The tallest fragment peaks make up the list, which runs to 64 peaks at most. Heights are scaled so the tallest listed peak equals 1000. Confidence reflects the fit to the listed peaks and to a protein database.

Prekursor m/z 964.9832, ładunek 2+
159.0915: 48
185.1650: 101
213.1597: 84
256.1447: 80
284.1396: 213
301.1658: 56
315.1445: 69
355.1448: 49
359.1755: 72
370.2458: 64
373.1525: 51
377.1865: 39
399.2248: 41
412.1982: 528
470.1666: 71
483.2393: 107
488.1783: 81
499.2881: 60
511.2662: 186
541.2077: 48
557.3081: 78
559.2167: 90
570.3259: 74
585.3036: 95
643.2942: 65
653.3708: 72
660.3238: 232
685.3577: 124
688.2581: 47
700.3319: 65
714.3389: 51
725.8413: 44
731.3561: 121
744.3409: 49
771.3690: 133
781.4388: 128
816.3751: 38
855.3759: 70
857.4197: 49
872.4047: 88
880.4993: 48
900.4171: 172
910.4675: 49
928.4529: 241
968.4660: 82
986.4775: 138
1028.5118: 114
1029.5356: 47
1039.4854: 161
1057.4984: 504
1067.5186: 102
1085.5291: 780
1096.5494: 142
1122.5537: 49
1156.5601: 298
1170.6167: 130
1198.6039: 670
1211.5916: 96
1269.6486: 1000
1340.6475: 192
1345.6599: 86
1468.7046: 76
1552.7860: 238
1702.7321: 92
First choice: IVEGWDAEKGIAPWQVM
Probability correct: 99%
Modifications: none
Formula: C89H133N21O25S
Backbone bonds with an ion: 11 of 16
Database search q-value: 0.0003
Specificity: one end was not made by the enzyme
Fragment assignments: 159.09 [imm. W] | 185.17 [a2] | 213.16 [b2] | 256.14 [int. PW-CO] | 284.14 [int. PW] | 315.14 [int. WQ] | 359.18 [y3-H2O] | 370.25 [int. KGIA] | 373.15 [int. EGW] | 377.19 [y3] | 399.22 [b4] | 412.20 [int. PWQ] | 483.24 [int. APWQ] | 488.18 [int. EGWD] | 511.27 [int. PWQV] | 557.31 [a5] | 585.30 [b5] | 643.29 [y5-NH3] | 660.32 [y5] | 700.33 [b6] | 731.36 [y6] | 771.37 [b7] | 900.42 [b8] | 1028.51 [b9] | 1067.52 [b10-H2O] | 1085.53 [b10] | 1170.62 [a11] | 1198.60 [b11] | 1269.65 [b12] | 1552.79 [b14]

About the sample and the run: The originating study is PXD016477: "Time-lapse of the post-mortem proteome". Biological source: Mus musculus. The enzyme used for digestion was trypsin. Acquired on Q Exactive.